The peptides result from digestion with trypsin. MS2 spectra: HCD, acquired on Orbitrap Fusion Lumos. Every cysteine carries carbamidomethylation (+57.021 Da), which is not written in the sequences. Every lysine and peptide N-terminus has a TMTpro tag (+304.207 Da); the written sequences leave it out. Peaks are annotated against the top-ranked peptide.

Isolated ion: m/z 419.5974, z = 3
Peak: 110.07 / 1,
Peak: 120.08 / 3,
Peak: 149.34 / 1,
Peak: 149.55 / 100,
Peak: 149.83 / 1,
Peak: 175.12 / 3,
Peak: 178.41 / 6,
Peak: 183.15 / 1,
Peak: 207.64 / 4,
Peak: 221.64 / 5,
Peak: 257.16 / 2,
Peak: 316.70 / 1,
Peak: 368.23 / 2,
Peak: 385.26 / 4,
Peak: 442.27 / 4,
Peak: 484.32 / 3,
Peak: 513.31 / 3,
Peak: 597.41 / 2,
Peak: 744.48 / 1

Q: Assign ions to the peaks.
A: 110.07 -> Imm-H, 120.08 -> Imm-F, 175.12 -> y1+, 221.64 -> b1++, 257.16 -> b2++, 368.23 -> y3-NH3+, 385.26 -> y3+, 442.27 -> b1+, 484.32 -> y4+, 513.31 -> b2+, 597.41 -> y5+, 744.48 -> y6+

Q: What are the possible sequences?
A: HAFIVPIR
Match probability: 99%